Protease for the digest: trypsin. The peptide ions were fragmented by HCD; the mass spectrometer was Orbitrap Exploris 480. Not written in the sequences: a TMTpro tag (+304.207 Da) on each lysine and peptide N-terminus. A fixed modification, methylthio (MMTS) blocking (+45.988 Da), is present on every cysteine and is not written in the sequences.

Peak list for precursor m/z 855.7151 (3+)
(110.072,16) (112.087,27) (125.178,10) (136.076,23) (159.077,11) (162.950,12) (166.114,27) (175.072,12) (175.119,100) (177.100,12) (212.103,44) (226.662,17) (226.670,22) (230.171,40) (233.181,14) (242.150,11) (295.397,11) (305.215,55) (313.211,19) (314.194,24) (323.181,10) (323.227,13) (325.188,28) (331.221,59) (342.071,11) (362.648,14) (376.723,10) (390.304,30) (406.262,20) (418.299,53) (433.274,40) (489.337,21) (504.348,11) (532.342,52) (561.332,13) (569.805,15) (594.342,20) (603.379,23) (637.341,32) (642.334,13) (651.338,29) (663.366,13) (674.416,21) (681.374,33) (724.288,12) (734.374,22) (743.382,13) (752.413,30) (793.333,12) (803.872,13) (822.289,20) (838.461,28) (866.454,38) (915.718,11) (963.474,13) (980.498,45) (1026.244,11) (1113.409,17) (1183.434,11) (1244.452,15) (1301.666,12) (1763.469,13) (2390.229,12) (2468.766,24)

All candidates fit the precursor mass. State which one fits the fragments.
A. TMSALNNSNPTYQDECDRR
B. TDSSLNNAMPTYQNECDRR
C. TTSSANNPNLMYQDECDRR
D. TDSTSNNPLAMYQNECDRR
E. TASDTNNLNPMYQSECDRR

Choice C (TTSSANNPNLMYQDECDRR).

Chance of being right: 99%
Fragment annotation: 112.087 Imm-R-NH3 | 136.076 Imm-Y | 166.114 y2++ | 175.119 y1+ | 305.215 cleaved tag | 313.211 y2-H2O+ | 314.194 y2-NH3+ | 325.188 internal PNL | 331.221 y2+ | 362.648 y5++ | 406.262 b1+ | 594.342 b3+ | 663.366 b4-H2O+ | 681.374 b4+ | 724.288 y5+ | 752.413 b5+ | 793.333 y12++ | 822.289 y6-NH3+ | 838.461 a6+ | 866.454 b6+ | 963.474 b7-NH3+ | 980.498 b7+ | 1113.409 y8-NH3+ | 1244.452 y9-NH3+